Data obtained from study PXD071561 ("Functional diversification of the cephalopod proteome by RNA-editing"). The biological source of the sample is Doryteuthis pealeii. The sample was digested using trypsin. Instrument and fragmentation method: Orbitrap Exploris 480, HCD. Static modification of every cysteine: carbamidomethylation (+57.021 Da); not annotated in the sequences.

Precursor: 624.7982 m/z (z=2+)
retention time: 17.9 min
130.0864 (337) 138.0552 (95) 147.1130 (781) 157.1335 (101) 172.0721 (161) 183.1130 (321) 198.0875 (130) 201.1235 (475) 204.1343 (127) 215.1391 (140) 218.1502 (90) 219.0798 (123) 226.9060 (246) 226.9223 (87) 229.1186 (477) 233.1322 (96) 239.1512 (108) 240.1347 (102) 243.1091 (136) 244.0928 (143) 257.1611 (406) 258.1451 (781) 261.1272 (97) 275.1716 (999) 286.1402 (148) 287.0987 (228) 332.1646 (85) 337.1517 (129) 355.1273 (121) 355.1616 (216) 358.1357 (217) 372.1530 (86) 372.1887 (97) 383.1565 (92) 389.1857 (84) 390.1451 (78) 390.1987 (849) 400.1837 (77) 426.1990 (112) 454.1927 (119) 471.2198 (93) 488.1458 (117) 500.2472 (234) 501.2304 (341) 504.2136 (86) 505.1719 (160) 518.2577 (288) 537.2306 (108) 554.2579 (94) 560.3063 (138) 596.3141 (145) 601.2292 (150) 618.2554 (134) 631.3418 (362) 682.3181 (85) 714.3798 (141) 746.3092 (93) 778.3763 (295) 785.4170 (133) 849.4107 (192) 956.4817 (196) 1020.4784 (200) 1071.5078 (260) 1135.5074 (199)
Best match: IDGNAM[Oxidation]IQDQK, probability 99%
Formula: C50H85N15O20S
Mass error: +0.2 ppm
Bond coverage: 10 of 10
Observed mass: 1247.582 Da
Matched peaks:
* 147.1130 = y1
* 275.1716 = y2
* 390.1987 = y3
* 518.2577 = y4
* 631.3418 = y5
* 778.3763 = y6
* 849.4107 = y7
* 1020.4784 = y9
* 1135.5074 = y10
* 229.1186 = b2
* 286.1402 = b3
* 400.1837 = b4
* 471.2198 = b5
* 618.2554 = b6
* 130.0864 = y1-NH3
* 257.1611 = y2-H2O
* 372.1887 = y3-H2O
* 500.2472 = y4-H2O
* 501.2304 = y4-NH3
* 714.3798 = y6-CH4SO
* 785.4170 = y7-CH4SO
* 956.4817 = y9-CH4SO
* 1071.5078 = y10-CH4SO
* 383.1565 = b4-NH3
* 454.1927 = b5-NH3
* 554.2579 = b6-CH4SO
* 601.2292 = b6-NH3
* 201.1235 = a2
* 258.1451 = a3
* 172.0721 = internal-GN
* 219.0798 = internal-AM[Oxidation]
* 233.1322 = internal-M[Oxidation]I-CO
* 243.1091 = internal-GNA
* 244.0928 = internal-QD
* 261.1272 = internal-M[Oxidation]I
* 287.0987 = internal-DGN
* 332.1646 = internal-AM[Oxidation]I
* 358.1357 = internal-DGNA
* 372.1530 = internal-QDQ
* 389.1857 = internal-M[Oxidation]IQ
* 390.1451 = internal-GNAM[Oxidation]
* 504.2136 = internal-M[Oxidation]IQD